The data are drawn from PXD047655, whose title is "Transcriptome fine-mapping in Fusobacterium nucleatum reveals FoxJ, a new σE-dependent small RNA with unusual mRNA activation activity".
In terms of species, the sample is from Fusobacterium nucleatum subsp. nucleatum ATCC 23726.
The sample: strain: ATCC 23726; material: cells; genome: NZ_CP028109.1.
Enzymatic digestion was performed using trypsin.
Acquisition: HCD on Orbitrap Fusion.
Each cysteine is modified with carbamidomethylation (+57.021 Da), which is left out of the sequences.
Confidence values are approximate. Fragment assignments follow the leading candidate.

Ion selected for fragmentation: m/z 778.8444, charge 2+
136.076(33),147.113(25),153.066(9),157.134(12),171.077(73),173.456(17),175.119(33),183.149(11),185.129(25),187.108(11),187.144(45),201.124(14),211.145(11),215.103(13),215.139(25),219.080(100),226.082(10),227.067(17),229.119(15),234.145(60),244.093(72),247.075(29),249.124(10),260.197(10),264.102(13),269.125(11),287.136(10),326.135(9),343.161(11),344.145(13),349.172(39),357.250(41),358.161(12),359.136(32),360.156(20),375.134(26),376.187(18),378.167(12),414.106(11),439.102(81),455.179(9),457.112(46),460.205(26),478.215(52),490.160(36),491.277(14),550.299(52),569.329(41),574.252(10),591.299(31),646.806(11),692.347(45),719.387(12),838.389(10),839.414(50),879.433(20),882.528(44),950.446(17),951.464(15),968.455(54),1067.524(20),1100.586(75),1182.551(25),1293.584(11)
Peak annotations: y1 at 147.113 | y2 at 234.145 | y3 at 349.172 | y4 at 478.215 | y5 at 591.299 | y6 at 692.347 | y7 at 839.414 | y8 at 968.455 | y9 at 1067.524 | y10 at 1182.551 | b2 at 247.075 | b3 at 375.134 | b4 at 490.160 | y4-H2O at 460.205 | y8-H2O at 950.446 | y11-NH3 at 1293.584 | y11-H2O++ at 646.806 | a2 at 219.080 | internal DVE-H2O at 326.135 | internal QDV at 343.161 | internal DVE at 344.145 | internal IED at 358.161 | internal EFT-H2O at 360.156 | internal VEF at 376.187 | internal EFT at 378.167
Ranked matches: {"DMQDVEFTIEDSK": "99%"}
Mods: none; Calculated monoisotopic mass: 1555.6712 Da; Precursor error: +2.0 ppm; Cleavages seen: 11 of 12; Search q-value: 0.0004; From protein: Pyruvate, phosphate dikinase (ppdK, D5RDT8); Position in protein: 299-311; Organism: Fusobacterium nucleatum; Order not shown by the fragments: D1-M2